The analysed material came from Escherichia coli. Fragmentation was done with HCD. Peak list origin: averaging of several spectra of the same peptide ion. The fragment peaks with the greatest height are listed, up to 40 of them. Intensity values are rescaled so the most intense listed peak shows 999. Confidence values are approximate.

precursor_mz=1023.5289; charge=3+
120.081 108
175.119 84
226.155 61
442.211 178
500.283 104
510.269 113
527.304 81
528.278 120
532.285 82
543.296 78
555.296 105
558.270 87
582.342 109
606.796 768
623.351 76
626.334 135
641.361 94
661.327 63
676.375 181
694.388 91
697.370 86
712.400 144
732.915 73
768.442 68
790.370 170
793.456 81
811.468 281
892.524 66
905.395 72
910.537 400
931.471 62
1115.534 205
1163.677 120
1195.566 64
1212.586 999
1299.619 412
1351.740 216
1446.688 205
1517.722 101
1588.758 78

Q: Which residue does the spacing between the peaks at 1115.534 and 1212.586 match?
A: It works out to 97.052, which fits proline (P) (residue mass 97.053).

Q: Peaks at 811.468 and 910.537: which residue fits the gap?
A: The residue mass of valine (V) is 99.068, which matches the gap of 99.069.

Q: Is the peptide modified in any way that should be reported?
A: Yes, the following: oxidation on M15.

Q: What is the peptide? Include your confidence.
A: SGVGGGILAVVPGVM[+15.9949]GIAAFSPPLDEEGNSVR
Posterior probability: 0.99
Other candidates: n/a

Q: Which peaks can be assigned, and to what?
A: [(120.081, "immonium F"), (175.119, "y1"), (500.283, "a7"), (510.269, "b7-H2O"), (528.278, "b7"), (532.285, "y5"), (558.270, "y10 2+"), (606.796, "y11 2+"), (623.351, "b8-H2O"), (641.361, "b8"), (661.327, "y6"), (694.388, "b9-H2O"), (712.400, "b9"), (790.370, "y7"), (793.456, "b10-H2O"), (811.468, "b10"), (892.524, "b11-H2O"), (905.395, "y8"), (910.537, "b11"), (1115.534, "y10"), (1163.677, "b14"), (1195.566, "y11-NH3"), (1212.586, "y11"), (1299.619, "y12"), (1446.688, "y13"), (1517.722, "y14"), (1588.758, "y15")]

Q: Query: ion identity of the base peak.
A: The peak at m/z 1212.586 is the ion y11, which here means the last 11 residues (PPLDEEGNSVR), charge 1+.

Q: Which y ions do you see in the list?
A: y1, y5, y6, y7, y8, y10, y11, y12, y13, y14 and y15.